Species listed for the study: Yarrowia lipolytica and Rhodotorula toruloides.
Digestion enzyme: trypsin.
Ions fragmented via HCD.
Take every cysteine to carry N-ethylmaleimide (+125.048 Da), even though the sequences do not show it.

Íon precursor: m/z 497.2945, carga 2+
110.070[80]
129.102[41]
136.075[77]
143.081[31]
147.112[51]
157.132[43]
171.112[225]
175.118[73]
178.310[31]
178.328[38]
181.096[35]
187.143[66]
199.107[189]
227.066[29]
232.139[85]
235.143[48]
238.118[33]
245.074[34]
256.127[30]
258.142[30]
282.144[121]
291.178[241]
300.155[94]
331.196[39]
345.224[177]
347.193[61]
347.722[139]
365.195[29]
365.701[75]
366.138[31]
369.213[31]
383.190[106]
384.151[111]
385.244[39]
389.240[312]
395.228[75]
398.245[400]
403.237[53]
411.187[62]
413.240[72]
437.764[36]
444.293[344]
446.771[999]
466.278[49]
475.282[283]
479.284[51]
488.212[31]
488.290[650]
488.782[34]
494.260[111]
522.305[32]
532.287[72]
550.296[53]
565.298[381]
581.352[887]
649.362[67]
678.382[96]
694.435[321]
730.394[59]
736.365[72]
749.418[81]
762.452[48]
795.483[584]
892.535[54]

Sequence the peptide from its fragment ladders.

Precursor record: m/z 497.2945 | charge 2+ | neutral mass 992.574 Da.

Reading the y ions from the C-terminus, with water plus a proton (19.018) as the start:
y1 175.118: +156.100 = R
y2 232.139: +57.021 = G
y3 345.224: +113.085 = L/I
y4 444.293: +99.069 = V
y5 581.352: +137.059 = H
y6 694.435: +113.083 = L/I
y7 795.483: +101.048 = T
y8 892.535: +97.052 = P
From the last y ion to the whole peptide (MH+): 101.05 = T

For the b series, read from the N-terminus and start from a proton (1.007):
b2 199.107: +198.100 = a gap (could be P + T, in either order)
b3 300.155: +101.048 = T
b4 413.240: +113.085 = L/I
b5 550.296: +137.056 = H
b6 649.362: +99.066 = V
b7 762.452: +113.090 = L/I
From: last b ion; to: whole peptide (MH+ - H2O); difference: 213.12 = a gap (could be G + R, or N + V, in either order)

Matched to TPTLHVLGR, 992.577 Da calc. The ladders do not distinguish L from I.

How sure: 0.99
Interpreted peaks: 446.77: y8++, 581.35: y5, 488.29: parent-H2O++, 795.48: y7, 398.25: y7++, 444.29: y4, 694.44: y6, 389.24: y7-H2O++, 291.18: y5++, 171.11: a2, 199.11: b2, 345.22: y3, 347.72: y6++, 282.14: b3-H2O, 300.16: b3, 232.14: y2, 110.07: H immonium, 395.23: b4-H2O, 175.12: y1, 413.24: b4, 532.29: b5-H2O, 649.36: b6, 892.54: y8, 550.30: b5, 762.45: b7, 385.24: a4, 437.76: y8-H2O++, 181.10: b2-H2O, 488.78: parent-NH3++, 522.31: a5